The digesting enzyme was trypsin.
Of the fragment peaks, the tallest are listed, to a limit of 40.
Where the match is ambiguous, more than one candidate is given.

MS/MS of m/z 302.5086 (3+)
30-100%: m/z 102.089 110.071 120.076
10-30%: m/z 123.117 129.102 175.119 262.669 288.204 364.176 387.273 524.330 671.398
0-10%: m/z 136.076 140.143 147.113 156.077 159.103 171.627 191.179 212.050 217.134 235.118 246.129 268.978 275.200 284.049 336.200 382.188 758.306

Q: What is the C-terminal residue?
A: Arginine (R).

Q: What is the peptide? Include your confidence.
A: HPFHVLR
Probability correct: 99%

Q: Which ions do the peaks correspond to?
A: 110.071 [H immonium] | 175.119 [y1] | 235.118 [b2] | 262.669 [y4^2] | 288.204 [y2] | 336.200 [y5^2] | 364.176 [b3-18] | 382.188 [b3] | 387.273 [y3] | 524.330 [y4] | 671.398 [y5]

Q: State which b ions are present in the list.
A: b2 and b3.

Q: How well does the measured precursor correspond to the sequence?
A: Error +0.9 ppm vs. calculated m/z 302.5083.

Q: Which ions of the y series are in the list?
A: y1, y2, y3, y4 and y5.